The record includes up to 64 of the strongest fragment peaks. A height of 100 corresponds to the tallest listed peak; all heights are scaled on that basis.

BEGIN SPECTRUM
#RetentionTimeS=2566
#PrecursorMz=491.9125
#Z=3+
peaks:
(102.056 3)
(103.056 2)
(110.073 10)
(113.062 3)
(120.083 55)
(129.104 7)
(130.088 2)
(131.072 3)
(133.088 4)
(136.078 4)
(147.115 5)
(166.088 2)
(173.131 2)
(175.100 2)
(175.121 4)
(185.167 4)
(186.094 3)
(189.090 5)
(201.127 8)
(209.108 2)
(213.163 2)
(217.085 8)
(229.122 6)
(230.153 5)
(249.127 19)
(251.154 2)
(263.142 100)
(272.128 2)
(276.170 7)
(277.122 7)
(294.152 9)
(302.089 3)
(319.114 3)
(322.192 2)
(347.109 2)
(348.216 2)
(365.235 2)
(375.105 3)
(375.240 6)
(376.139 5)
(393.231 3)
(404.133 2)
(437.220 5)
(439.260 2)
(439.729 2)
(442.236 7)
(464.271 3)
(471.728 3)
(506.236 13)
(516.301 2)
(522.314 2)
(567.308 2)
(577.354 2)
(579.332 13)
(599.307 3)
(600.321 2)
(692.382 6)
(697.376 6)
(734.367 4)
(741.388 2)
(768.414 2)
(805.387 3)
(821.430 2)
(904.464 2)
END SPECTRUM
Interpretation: FEAAIHALDPDM[+15.9949]K
ID confidence: almost certain, 99%
Modifications: oxidation on M12
Bond coverage: 6 of 12
Assigned peaks:
* 120.08 = immonium F
* 249.13 = a2
* 506.24 = y4
* 110.07 = immonium H
* 294.15 = y2
* 277.12 = b2
* 442.24 = y4-CH4SO
* 129.10 = y1-H2O
* 437.22 = internal-HALD
* 230.15 = y2-CH4SO
* 147.12 = y1
* 393.23 = internal-AAIH
* 471.73 = y8++
* 805.39 = y7
* 599.31 = y11++
* 102.06 = immonium E
* 130.09 = y1-NH3
* 741.39 = y7-CH4SO
* 322.19 = internal-AIH
* 439.73 = y8-CH4SO++
* 272.13 = internal-EAA
* 567.31 = y11-CH4SO++

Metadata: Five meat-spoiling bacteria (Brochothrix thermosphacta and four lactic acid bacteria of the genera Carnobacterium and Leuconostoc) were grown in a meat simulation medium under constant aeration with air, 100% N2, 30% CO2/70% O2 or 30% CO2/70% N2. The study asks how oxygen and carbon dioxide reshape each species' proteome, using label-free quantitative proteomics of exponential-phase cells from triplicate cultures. Peptides were generated by digestion with trypsin. Mass spectrometer: Q Exactive HF-X. Fragmentation method: HCD.